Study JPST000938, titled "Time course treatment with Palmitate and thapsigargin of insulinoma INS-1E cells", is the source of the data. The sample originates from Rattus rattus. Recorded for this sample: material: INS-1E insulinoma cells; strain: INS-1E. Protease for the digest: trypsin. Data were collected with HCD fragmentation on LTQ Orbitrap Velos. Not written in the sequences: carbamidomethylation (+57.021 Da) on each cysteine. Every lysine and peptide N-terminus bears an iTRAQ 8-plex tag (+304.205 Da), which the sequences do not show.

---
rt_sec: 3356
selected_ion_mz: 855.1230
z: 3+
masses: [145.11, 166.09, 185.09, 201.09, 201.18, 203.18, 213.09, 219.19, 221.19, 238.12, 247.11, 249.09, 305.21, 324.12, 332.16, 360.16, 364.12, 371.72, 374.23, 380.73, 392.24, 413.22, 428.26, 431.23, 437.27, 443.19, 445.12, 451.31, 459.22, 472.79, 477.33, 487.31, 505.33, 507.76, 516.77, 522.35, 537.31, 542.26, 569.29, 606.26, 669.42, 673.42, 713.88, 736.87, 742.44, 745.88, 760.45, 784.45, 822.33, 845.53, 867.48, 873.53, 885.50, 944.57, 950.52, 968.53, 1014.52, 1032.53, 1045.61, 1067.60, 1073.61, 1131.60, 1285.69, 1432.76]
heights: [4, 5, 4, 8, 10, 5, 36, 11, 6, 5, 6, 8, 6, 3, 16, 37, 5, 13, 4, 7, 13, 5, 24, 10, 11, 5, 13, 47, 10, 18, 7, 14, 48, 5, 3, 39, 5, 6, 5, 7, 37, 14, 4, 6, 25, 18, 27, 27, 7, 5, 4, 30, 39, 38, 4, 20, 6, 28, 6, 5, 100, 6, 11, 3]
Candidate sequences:
- SLPASLAEPDFVM(ox)TDFAK - 99%
Mass error: -1.1 ppm; Explained intensity: 80%; Measured neutral mass: 2562.347 Da
Annotation: 451.31 y1 +K | 522.35 y2 +A | 669.42 y3 +F | 784.45 y4 +D | 885.50 y5 +T | 1032.53 y6 +M(ox) | 516.77 y6++ | 1131.60 y7 +V | 745.88 y10++ +PDF | 392.24 b1 +S | 505.33 b2 +L | 673.42 b4 +PA | 760.45 b5 +S | 873.53 b6 +L | 944.57 b7 +A | 1073.61 b8 +E | 1285.69 b10 +PD | 1432.76 b11 +F | 867.48 y5-H2O | 968.53 y6-CH4SO | 1014.52 y6-H2O | 507.76 y6-H2O++ | 1067.60 y7-CH4SO | 713.88 y10-CH4SO++ | 736.87 y10-H2O++ | 487.31 b2-H2O | 742.44 b5-H2O | 477.33 a2 | 845.53 a6 | 1045.61 a8 | 185.09 int PD-CO | 201.09 int AE | 213.09 int PD | 247.11 int VM(ox) | 249.09 int M(ox)T | 360.16 int PDF | 364.12 int M(ox)TD | 459.22 int PDFV | 569.29 int PASLAE | 606.26 int PDFVM(ox) | 305.21 cleaved tag